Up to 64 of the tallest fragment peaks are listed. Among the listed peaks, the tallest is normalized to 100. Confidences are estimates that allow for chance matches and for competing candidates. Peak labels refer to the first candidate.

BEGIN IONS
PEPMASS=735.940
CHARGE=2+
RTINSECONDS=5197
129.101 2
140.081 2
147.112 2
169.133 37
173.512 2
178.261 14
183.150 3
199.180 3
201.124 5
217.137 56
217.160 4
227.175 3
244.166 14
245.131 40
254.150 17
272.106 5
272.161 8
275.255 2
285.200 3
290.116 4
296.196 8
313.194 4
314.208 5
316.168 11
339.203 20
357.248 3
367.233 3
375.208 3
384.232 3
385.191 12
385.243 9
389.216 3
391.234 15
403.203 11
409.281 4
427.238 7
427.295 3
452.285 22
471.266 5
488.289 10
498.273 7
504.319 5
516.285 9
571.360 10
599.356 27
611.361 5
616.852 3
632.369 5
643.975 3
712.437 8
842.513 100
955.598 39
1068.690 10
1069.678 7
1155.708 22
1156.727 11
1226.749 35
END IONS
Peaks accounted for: 147.112: y1 +K; 244.166: y2 +P; 391.234: y3 +F; 504.319: y4 +L; 632.369: y5 +Q; 842.513: y7 +PI; 955.598: y8 +L; 1068.690: y9 +L; 1155.708: y10 +S; 1226.749: y11 +A; 245.131: b2 +LM; 316.168: b3 +A; 403.203: b4 +S; 516.285: b5 +L; 129.101: y1-18; 385.191: b4-18; 498.273: b5-18; 611.361: b6-18; 217.137: a2; 375.208: a4; 488.289: a5; 199.180: int LL-28; 201.124: int SL; 227.175: int LL; 254.150: int ASL-18; 272.106: int MAS-18; 272.161: int ASL; 290.116: int MAS; 296.196: int SLL-18; 314.208: int SLL; 339.203: int PIQ; 385.243: int ASLL; 389.216: int QLF; 452.285: int LPIQ; 599.356: int PIQLF
Best hit: LMASLLPIQLFPK (confidence 99%)
Formula: C71H119N15O16S
Share of listed intensity explained: 80%
Bond coverage: 10 of 12
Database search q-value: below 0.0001
Organism: Mus musculus
Stretches of unproven order: L1-M2, P7-I8

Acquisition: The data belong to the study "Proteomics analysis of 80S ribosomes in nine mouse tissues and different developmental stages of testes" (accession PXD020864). Sample organism: Mus musculus. The proteins were cleaved with trypsin. Tandem mass spectra were obtained on Orbitrap Fusion Lumos by means of HCD fragmentation.